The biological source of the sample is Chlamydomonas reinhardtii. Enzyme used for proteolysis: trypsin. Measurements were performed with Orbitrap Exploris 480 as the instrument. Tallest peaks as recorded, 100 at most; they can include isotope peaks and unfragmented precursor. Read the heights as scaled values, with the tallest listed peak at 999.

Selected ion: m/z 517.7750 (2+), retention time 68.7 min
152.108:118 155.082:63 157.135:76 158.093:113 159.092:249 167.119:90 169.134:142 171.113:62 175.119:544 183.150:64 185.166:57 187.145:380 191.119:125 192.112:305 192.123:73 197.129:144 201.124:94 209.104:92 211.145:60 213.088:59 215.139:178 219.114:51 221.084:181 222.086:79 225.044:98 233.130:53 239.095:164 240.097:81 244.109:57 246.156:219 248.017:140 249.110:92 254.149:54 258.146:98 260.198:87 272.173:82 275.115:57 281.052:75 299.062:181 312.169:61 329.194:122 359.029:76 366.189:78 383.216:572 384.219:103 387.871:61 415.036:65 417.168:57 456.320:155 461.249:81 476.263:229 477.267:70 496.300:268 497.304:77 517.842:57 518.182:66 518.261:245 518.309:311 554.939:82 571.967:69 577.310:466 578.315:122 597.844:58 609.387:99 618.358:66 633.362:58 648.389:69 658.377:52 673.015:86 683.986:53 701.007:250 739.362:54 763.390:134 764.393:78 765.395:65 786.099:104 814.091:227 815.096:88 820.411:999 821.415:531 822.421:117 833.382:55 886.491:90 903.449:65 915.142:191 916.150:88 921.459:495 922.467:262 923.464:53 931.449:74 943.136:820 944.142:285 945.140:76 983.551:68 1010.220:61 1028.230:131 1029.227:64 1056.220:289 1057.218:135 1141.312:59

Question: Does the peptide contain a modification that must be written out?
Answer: No, none to report.

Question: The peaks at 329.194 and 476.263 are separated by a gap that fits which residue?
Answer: A residue mass of 147.068, that of phenylalanine (F), matches the observed gap of 147.069.

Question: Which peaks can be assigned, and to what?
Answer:
y7+: 820.41
y1+: 175.12
y7+ isotope: 821.42
y8+: 921.46
y5+: 577.31
a2+: 187.15
y8+ isotope: 922.47
W immonium: 159.09
y4+: 476.26
b2+: 215.14
b2-H2O+: 197.13
y3+: 329.19
y5+ isotope: 578.32
y7+ 2nd isotope: 822.42
y1-NH3+: 158.09
y2+: 272.17
y4+ isotope: 477.27
y8-H2O+: 903.45
y3-NH3+: 312.17
b3-H2O+: 254.15
y8+ 2nd isotope: 923.46

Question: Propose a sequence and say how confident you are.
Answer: LTGWTFGPR
Chance of being right: 99%

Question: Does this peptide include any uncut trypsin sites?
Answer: None were missed.

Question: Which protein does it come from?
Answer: AB hydrolase-1 domain-containing protein (CHLRE_12g540550v5, A0A2K3D6X9), residues 92 to 100.

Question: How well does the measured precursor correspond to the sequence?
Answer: +0.9 ppm, based on a calculated m/z of 517.7745.

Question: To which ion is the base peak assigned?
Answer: The peak at m/z 820.411 is y7+: the last 7 residues (GWTFGPR), charge 1+.